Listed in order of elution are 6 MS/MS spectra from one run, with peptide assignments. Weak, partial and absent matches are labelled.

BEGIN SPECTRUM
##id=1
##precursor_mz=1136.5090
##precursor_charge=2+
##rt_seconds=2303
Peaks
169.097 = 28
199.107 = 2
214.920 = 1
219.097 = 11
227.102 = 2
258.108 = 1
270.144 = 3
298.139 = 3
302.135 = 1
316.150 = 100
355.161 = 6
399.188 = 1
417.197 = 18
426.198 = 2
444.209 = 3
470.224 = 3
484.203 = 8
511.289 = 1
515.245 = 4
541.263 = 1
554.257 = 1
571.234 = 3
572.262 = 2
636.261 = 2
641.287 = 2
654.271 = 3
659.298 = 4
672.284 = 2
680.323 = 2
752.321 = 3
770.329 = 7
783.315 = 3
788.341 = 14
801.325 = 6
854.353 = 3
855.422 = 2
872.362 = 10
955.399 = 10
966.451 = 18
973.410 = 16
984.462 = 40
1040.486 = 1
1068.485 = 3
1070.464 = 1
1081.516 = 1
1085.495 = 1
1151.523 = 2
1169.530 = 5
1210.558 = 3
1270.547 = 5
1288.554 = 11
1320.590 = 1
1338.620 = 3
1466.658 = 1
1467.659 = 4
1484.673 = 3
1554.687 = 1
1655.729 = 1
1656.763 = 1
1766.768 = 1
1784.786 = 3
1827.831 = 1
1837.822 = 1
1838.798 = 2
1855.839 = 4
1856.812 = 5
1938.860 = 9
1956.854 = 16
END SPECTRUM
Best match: EGKEAGSEPVPEQESTEATPAE
Reliability: medium, 75%
Runners-up: another sequence or form - very low, 25%
Fragment assignments:
169.097  internal-PA
199.107  internal-TP
219.097  y(2)
227.102  internal-EP
258.108  internal-EQ
270.144  internal-ATP
298.139  b(3)-17
302.135  internal-TEA
316.150  y(3)
355.161  internal-PEQ
399.188  y(4)-18
417.197  y(4)
426.198  b(4)-18
444.209  b(4)
470.224  y(5)-18
484.203  internal-PEQE
515.245  b(5)
541.263  b(11)(2+)
554.257  b(6)-18
571.234  internal-PEQES
572.262  b(6)
641.287  b(7)-18
659.298  b(7)
672.284  internal-PEQEST
680.323  internal-PVPEQE
770.329  b(8)-18
788.341  b(8)
966.451  b(10)-18
984.462  b(10)
1081.516  b(11)
1210.558  b(12)
1270.547  y(12)-18
1288.554  y(12)
1338.620  b(13)
1466.658  y(14)-18
1467.659  b(14)
1484.673  y(14)
1554.687  b(15)
1655.729  b(16)
1766.768  b(17)-18
1784.786  b(17)
1837.822  b(18)-18
1838.798  b(18)-17
1938.860  b(19)-18
1956.854  b(19)

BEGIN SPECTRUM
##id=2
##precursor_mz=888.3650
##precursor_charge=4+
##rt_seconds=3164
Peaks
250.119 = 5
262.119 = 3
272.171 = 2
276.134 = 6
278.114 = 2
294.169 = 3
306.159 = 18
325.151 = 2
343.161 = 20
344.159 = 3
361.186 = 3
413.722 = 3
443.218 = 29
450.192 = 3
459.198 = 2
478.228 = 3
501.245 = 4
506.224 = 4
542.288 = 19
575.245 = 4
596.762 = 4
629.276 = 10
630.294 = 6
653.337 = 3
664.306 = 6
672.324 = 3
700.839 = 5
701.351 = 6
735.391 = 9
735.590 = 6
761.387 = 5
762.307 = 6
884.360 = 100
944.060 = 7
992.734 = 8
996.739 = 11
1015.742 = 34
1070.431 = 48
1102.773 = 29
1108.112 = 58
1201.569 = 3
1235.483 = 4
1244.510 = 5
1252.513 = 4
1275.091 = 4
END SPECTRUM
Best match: no peptide assigned

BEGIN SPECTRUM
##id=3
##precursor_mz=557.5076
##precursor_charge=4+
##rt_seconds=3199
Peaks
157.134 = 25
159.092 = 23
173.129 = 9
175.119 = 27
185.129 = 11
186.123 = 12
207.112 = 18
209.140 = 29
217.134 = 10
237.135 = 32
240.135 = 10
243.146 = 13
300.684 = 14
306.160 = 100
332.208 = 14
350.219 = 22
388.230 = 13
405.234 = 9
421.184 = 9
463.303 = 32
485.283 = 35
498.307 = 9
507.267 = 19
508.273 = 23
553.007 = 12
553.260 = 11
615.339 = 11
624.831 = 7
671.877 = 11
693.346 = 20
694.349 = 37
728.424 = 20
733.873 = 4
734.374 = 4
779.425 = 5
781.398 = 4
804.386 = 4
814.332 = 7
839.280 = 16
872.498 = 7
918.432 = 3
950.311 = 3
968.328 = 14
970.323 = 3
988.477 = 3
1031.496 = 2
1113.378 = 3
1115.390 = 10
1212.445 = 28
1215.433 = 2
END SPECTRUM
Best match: HVLIHTGEKPFECD[Dehydrated]VCDM[Oxidation]R
Reliability: low, 40%
Runners-up: HVLIHTGEKPFECDVCD[Dehydrated]M[Oxidation]R - low, 40%; another sequence or form - very low, 20%
These differ only in where the modification sits.
Fragment assignments (top candidate):
175.119  y(1)
209.140  a(2)
237.135  b(2)
300.684  b(5)(2+)
332.208  b(3)-18
350.219  b(3)
463.303  b(4)
553.007  p-18(4+)
553.260  p-18(4+) iso1
814.332  y(14)(2+)
839.280  y(7)
950.311  y(8)-18
968.328  y(8)
1115.390  y(9)
1212.445  y(10)

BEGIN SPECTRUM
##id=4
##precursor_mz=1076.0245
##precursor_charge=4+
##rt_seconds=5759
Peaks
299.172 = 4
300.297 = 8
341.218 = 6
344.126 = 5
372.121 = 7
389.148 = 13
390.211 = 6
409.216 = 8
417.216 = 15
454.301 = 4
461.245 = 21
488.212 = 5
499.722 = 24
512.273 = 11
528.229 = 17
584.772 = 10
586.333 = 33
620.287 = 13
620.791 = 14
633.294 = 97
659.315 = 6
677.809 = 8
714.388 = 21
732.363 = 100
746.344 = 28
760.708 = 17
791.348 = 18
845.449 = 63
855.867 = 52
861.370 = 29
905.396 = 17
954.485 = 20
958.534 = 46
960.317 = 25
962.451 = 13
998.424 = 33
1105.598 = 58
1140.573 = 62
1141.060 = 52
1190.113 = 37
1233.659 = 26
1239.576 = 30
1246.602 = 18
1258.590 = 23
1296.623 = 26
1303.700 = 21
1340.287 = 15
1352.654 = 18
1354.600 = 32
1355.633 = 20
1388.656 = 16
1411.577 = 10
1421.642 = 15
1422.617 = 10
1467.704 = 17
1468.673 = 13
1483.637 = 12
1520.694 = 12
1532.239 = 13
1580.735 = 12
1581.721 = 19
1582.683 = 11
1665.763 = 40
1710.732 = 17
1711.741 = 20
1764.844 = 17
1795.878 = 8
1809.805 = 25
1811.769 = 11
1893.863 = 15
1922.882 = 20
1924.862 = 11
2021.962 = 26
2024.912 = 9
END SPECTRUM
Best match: TALM[Oxidation]LGCE[Dehydrated]YGCRDAVEVLVKNGADLTLLDALGHDSSYYAR
Reliability: very low, 15%
Runners-up: TALM[Oxidation]LGCEYGCRD[Dehydrated]AVEVLVKNGADLTLLDALGHDSSYYAR - very low, 10%; T[Dehydrated]ALM[Oxidation]LGCEYGCRDAVEVLVKNGADLTLLDALGHDSSYYAR - very low, 10%; another sequence or form - medium, 65%
These differ only in where the modification sits.
Fragment assignments (top candidate):
409.216  y(3)
499.722  y(8)(2+)
528.229  y(9)(2+)
584.772  y(10)(2+)
620.287  y(11)(2+)
620.791  y(11)(2+) iso1
659.315  y(5)
677.809  y(12)(2+)
746.344  y(6)
760.708  y(21)(3+)
791.348  b(15)(2+)
855.867  b(16)(2+)
861.370  y(7)
905.396  b(17)(2+)
998.424  y(8)
1140.573  y(21)(2+)
1190.113  y(22)(2+)
1239.576  y(11)
1352.654  b(38)(3+)
1354.600  y(12)
1411.577  b(13)
1467.704  y(13)
1710.732  b(16)
1711.741  b(16) iso1
1809.805  b(17)
1922.882  b(18)
2021.962  b(19)

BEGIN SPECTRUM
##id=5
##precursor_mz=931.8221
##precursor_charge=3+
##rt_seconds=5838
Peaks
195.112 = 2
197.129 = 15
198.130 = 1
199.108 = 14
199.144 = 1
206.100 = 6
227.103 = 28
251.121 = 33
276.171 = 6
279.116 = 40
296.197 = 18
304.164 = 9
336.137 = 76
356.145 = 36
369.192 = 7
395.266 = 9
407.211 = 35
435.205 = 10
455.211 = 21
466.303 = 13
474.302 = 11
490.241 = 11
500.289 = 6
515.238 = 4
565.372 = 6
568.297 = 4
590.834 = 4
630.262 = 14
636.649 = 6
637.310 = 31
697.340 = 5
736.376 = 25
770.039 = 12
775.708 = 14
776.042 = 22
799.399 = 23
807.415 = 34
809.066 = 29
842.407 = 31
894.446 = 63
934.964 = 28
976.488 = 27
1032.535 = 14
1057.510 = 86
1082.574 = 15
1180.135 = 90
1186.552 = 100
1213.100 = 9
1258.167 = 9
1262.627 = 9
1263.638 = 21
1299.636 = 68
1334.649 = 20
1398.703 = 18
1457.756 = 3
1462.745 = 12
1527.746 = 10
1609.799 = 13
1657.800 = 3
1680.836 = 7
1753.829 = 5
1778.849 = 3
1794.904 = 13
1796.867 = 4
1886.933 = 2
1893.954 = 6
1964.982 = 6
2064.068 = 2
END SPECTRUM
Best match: MFGVPVVVAVNAFKTDTDAELDLVSR
Reliability: low, 40%
Runners-up: another sequence or form - low, 60%
Fragment assignments:
251.121  a(2)
279.116  b(2)
296.197  internal-VPV
304.164  internal-FGV
336.137  b(3)
395.266  internal-VPVV
407.211  a(4)
435.205  b(4)
466.303  internal-PVVVA
474.302  y(4)
565.372  internal-PVVVAV
1032.535  y(19)(2+)
1180.135  y(22)(2+)
1258.167  y(24)(2+)
1334.649  y(12)
1462.745  y(13)
1609.799  y(14)
1680.836  y(15)
1794.904  y(16)
1893.954  y(17)
1964.982  y(18)
2064.068  y(19)

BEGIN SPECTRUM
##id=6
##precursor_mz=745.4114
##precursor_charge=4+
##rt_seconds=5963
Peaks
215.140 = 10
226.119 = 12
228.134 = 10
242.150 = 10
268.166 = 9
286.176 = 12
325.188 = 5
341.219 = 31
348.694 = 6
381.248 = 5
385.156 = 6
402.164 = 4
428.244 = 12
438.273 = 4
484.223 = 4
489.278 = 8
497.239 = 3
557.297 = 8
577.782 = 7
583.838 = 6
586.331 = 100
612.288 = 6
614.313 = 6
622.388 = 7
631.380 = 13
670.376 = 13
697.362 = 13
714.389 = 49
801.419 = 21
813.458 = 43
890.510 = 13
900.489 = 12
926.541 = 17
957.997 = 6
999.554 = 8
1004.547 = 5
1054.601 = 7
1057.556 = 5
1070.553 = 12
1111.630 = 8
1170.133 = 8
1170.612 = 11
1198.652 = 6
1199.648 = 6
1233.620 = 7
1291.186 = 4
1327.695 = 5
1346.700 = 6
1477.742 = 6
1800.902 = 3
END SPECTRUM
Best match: AITIAGIP[Oxidation]QSIIE[Dehydrated]CVKQICVVMLESPPK
Reliability: very low, 35%
Runners-up: another sequence or form - medium, 65%
Fragment assignments:
242.150  internal-IAG
268.166  b(3)-18
286.176  b(3)
341.219  y(3)
381.248  b(4)-18
428.244  y(4)
557.297  y(5)
622.388  b(7)-18
670.376  y(6)
801.419  y(7)
900.489  y(8)
999.554  y(9)

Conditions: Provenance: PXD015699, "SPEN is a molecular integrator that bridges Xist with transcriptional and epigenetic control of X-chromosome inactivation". Taxonomy: Mus musculus. Nuclear extracts from 50 million cells, sonication and Benzonase digestion, overnight GFP-trap magnetic agarose immunoprecipitation, five washes. Conditions of this sample: material: nuclear extract; extract: GFP-trap immunoprecipitate. The protein sample was treated with trypsin for digestion. Instrument used: Q Exactive HF-X. Fragmentation used: HCD.